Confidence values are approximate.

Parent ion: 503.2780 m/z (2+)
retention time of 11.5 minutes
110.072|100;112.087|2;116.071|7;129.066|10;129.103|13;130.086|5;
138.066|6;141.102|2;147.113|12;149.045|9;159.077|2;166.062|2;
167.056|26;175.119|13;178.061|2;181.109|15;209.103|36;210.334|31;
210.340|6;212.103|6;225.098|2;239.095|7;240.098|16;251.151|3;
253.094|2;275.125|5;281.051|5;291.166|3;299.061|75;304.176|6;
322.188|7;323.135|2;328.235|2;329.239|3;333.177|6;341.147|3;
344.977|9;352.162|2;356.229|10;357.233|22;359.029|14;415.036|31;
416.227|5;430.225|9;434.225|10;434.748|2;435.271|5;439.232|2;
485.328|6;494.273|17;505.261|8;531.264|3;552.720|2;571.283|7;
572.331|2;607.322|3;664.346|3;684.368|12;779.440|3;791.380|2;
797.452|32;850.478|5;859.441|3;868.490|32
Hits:
1. HAIIHTGEK | 0.99
Modified residues: none; Chemical formula: C44H72N14O13; Calculated monoisotopic mass: 1004.5403 Da; Matched intensity: 48%; From protein: Zinc finger protein 264 (ZNF264, O43296); Protein positions: 529-537
Peak identities: 147.113 is y1 +K, 333.177 is y3 +GE, 434.225 is y4 +T, 571.283 is y5 +H, 684.368 is y6 +I, 797.452 is y7 +I, 868.490 is y8 +A, 434.748 is y8^2, 209.103 is b2 +HA, 322.188 is b3 +I, 435.271 is b4 +I, 572.331 is b5 +H, 859.441 is b8 +TGE, 430.225 is b8^2, 129.103 is y1-H2O, 130.086 is y1-NH3, 779.440 is y7-H2O, 850.478 is y8-H2O, 304.176 is b3-H2O, 181.109 is a2, 494.273 is precursor-H2O^2, 159.077 is internal TG, 251.151 is internal IH, 110.072 is imm. H

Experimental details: Organism: Homo sapiens. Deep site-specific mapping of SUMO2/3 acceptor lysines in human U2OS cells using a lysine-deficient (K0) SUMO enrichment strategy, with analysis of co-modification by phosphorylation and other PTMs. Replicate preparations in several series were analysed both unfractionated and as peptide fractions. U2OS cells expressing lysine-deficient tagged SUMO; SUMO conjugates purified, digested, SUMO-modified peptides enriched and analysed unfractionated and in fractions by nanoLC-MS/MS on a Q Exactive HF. The sample: strain: U2OS; material: cells; method: Q Exactive HF; fraction: F1. Enzyme used for proteolysis: trypsin. Dissociation method: HCD.